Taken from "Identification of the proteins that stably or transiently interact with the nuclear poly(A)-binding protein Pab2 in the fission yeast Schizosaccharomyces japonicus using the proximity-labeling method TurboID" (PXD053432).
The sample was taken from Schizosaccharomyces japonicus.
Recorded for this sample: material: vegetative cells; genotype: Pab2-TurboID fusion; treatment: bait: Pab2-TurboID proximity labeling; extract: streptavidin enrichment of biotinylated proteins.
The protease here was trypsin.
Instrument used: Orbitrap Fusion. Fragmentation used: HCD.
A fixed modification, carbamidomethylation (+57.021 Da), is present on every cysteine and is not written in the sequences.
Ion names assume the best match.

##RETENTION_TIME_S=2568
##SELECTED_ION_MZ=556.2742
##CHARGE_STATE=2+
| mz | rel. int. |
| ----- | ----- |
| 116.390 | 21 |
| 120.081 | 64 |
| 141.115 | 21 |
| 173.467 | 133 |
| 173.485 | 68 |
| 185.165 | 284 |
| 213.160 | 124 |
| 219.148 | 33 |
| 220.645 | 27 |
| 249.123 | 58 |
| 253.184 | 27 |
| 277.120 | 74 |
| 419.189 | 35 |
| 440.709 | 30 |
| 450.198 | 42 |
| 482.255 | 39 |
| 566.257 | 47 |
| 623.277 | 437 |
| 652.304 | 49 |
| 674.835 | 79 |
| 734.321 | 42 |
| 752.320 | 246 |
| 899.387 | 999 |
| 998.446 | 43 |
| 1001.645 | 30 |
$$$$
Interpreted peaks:
419.189,y3 +EDR
566.257,y4 +F
623.277,y5 +G
752.320,y6 +E
899.387,y7 +F
450.198,y7++
213.160,b2 +LV
185.165,a2
249.123,int. FE-CO
277.120,int. FE
120.081,immonium F
Candidates: {"LVFEGFEDR": "confident"}
Chemical formula: C51H74N12O16; Calculated mass: 1110.5346 Da; Precursor error: -0.7 ppm; From protein: Cofactor for methionyl-and glutamyl-tRNA synthetase (asc1, B6K1Z9); Taxon: Schizosaccharomyces japonicus; Observed mass: 1110.534 Da